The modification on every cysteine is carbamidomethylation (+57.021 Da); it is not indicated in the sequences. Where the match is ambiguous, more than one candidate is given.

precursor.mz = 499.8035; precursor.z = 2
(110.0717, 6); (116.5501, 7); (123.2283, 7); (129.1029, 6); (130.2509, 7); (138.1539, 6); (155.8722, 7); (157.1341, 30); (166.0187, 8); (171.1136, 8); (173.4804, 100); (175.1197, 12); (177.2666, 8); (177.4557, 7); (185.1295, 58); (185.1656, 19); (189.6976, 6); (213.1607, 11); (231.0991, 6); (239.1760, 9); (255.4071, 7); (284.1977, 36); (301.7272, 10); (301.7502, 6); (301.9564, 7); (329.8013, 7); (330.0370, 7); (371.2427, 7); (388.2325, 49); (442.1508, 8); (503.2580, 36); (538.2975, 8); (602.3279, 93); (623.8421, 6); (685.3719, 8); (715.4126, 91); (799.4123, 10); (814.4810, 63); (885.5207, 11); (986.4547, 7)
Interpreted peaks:
  175.12 y1
  388.23 y4
  503.26 y5
  602.33 y6
  715.41 y7
  814.48 y8
  885.52 y9
  185.13 b2
  284.20 b3
  157.13 a2
  171.11 int. AV
  185.17 int. VL-CO
  213.16 int. VL
Possible identities:
1) LAVLVDGGVR [0.99]
PTMs: none; Theoretical neutral mass: 997.5920 Da; Species: Nitratidesulfovibrio vulgaris; Observed mass: 997.592 Da; Residues the ladder does not order: G7-V9

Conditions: The biological source of the sample is Nitratidesulfovibrio vulgaris str. Hildenborough. Sample details: strain: Hildenborough DSM 644; material: whole cell pellet; treatment: no sulfamethoxazole; dose: 0 µM; medium: hydrogen, acetate, sulfate; time: day 31, late stationary phase; extract: tryptic digest of crude extract. Digestion of the proteins employed trypsin. Instrument: Orbitrap Fusion; fragmentation: HCD.